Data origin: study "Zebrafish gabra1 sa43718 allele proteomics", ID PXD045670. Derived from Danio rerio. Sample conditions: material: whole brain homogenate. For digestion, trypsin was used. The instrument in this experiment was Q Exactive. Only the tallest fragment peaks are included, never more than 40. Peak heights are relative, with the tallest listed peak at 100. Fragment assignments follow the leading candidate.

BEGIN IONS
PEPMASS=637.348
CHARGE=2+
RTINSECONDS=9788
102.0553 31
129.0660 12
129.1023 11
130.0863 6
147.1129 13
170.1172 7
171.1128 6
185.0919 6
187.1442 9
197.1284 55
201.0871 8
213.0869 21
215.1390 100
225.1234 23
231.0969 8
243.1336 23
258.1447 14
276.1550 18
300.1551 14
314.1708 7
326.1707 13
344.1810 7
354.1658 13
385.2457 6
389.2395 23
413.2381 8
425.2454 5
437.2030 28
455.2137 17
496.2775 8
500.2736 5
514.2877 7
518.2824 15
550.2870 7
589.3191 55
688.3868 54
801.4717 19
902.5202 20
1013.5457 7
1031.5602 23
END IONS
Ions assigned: y1 = 147.1129 | y2 = 276.1550 | y3 = 389.2395 | y4 = 518.2824 | y5 = 589.3191 | y6 = 688.3868 | y7 = 801.4717 | y8 = 902.5202 | y9 = 1031.5602 | b2 = 243.1336 | y1-18 = 129.1023 | y1-17 = 130.0863 | y2-18 = 258.1447 | y4-18 = 500.2736 | y9-18 = 1013.5457 | b2-18 = 225.1234 | b3-18 = 354.1658 | b4-18 = 455.2137 | a1 = 102.0553 | a2 = 215.1390 | a3 = 344.1810 | internal VA = 171.1128 | internal AE = 201.0871 | internal ET-18 = 213.0869 | internal ET = 231.0969 | internal VAE = 300.1551 | internal AEI = 314.1708 | internal TLVA = 385.2457 | internal LVAE = 413.2381
Possible identities: {"EIETLVAEIEK": 0.99}
Modifications: none
Theoretical neutral mass: 1272.6813 Da
Intensity explained: 78%
Cleavages seen: 9 of 10
Protein: Proteasome subunit alpha type (psma8, Q6P0I2)
Residues: 226-236
Organism: Danio rerio
Order not shown by the fragments: E1-I2